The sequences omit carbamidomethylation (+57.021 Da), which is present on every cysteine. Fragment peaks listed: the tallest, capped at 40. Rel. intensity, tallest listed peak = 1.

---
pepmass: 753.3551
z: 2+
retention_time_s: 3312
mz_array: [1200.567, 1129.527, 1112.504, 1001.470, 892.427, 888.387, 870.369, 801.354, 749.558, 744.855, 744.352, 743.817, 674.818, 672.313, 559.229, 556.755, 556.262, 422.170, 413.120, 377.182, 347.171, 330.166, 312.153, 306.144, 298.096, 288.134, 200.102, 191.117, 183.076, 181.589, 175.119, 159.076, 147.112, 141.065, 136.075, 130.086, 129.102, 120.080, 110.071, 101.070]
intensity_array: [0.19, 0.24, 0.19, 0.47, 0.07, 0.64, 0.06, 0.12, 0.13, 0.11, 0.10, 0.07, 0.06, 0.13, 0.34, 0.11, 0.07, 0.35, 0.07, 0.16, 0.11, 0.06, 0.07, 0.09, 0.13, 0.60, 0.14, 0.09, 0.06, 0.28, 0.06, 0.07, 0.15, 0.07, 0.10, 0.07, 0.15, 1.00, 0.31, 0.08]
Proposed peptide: GTFAQLSELHCDK, probability 99%
Calculated mass: 1504.6980 Da
Explained intensity: 87%
Backbone bonds with an ion: 10 of 12
Observed mass: 1504.696 Da
Order not fixed by the main ion series: G1-T2, C11-D12
Assigned peaks:
imm Q: 101.07
imm H: 110.07
imm F: 120.08
y1-H2O: 129.10
y1-NH3: 130.09
b2-H2O: 141.07
y1: 147.11
b2: 159.08
int. AQ: 200.10
b3-H2O: 288.13
int. HC: 298.10
b3: 306.14
int. LSE-H2O: 312.15
int. LSE: 330.17
int. FAQ: 347.17
b4: 377.18
int. HCD: 413.12
y3: 422.17
y9-H2O²⁺: 556.26
y9-NH3²⁺: 556.76
y4: 559.23
y5: 672.31
precursor-H2O²⁺: 744.35
precursor-H2O²⁺ iso1: 744.86
y6: 801.35
y7-H2O: 870.37
y7: 888.39
y8: 1001.47
y9-NH3: 1112.50
y9: 1129.53
y10: 1200.57

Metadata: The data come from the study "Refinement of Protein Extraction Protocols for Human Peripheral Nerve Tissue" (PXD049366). The sample was prepared from Homo sapiens. Sample details: material: sural nerve tissue, fresh frozen; extract: RIPA buffer, Bullet Blender. Digestion: trypsin. Instrument: Orbitrap Eclipse, HCD.